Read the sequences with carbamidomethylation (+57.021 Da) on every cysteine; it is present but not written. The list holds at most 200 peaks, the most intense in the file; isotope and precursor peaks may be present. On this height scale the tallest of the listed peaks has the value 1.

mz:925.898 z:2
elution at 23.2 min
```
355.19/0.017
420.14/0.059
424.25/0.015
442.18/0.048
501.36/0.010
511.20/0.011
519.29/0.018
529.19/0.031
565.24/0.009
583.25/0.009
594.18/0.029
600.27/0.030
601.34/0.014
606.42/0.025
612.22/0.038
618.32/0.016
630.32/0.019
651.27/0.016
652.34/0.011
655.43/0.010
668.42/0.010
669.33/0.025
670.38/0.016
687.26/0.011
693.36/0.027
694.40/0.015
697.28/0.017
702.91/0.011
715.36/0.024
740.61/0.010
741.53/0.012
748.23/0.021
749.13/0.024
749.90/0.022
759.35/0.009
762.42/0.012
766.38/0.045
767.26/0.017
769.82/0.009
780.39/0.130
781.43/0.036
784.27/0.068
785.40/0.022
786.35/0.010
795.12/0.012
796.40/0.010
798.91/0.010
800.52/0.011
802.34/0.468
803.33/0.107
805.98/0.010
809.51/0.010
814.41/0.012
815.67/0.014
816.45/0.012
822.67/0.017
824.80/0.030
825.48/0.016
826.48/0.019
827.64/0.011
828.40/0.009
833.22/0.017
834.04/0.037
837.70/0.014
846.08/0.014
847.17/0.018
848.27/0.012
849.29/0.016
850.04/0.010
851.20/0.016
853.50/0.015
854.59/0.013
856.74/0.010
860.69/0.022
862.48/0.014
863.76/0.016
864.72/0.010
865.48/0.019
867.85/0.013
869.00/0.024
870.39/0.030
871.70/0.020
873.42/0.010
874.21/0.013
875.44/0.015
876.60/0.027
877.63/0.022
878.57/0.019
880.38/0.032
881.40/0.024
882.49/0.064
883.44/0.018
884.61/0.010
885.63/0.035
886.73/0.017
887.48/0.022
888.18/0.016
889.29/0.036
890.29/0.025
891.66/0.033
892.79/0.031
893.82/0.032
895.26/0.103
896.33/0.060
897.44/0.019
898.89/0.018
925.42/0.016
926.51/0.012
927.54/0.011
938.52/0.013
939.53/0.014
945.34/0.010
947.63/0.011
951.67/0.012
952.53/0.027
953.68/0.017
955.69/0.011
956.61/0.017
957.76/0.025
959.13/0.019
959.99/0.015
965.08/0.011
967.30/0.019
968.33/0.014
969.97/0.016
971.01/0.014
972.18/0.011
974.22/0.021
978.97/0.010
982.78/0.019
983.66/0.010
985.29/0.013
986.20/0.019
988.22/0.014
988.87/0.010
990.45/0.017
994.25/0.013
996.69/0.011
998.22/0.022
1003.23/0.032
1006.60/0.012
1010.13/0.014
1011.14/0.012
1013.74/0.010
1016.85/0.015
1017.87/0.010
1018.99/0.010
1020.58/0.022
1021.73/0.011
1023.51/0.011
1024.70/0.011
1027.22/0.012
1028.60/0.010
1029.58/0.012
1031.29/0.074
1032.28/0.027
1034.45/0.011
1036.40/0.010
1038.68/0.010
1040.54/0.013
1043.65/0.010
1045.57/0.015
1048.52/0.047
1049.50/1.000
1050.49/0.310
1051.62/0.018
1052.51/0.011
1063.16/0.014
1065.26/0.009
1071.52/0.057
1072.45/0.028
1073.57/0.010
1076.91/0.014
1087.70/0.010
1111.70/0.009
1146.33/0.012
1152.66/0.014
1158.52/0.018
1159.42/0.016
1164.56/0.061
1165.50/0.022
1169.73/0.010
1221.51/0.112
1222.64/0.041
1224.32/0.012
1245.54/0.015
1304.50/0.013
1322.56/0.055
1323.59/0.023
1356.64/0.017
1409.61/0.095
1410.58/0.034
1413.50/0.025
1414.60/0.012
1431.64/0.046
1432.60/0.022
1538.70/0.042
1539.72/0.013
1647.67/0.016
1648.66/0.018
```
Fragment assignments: 420.14 [y4], 606.42 [y6], 693.36 [y7], 780.39 [y8], 895.26 [y9], 952.53 [y10], 1049.50 [y11], 1164.56 [y12], 1221.51 [y13], 1322.56 [y14], 1409.61 [y15], 1538.70 [y16], 834.04 [y17 2+], 442.18 [b4], 529.19 [b5], 802.34 [b8], 1071.52 [b11], 1431.64 [b15], 612.22 [b6-H2O], 669.33 [b7-H2O], 784.27 [b8-H2O], 1413.50 [b15-H2O], 694.40 [y7 isotope], 781.43 [y8 isotope], 803.33 [b8 isotope], 896.33 [y9 isotope], 953.68 [y10 isotope], 1050.49 [y11 isotope], 1072.45 [b11 isotope], 1165.50 [y12 isotope], 1222.64 [y13 isotope], 1323.59 [y14 isotope], 1410.58 [y15 isotope], 1432.60 [b15 isotope], 1539.72 [y16 isotope]
Proposed peptide: SPQESTGDPGN(deam)SSSVSEGK (confidence 99%)
Formula: C72H115N21O36; Calculated mass: 1849.7814 Da; Matched intensity: 55%; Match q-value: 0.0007; Protein's organism: Homo sapiens; Order taken from the database: S1-P2, S14-V15, S16-K19

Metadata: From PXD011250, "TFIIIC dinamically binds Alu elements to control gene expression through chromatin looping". Sampled organism(s): Homo sapiens. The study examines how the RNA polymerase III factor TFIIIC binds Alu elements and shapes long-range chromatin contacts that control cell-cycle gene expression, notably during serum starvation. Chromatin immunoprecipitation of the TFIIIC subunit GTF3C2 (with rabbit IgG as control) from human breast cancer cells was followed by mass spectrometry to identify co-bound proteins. The sample: extract: chromatin immunoprecipitation, on-bead tryptic digest. The peptides come from proteins digested with trypsin. Which instrument and fragmentation? LTQ Orbitrap Velos and CID. The fragment scans are low resolution (about ±0.5 m/z).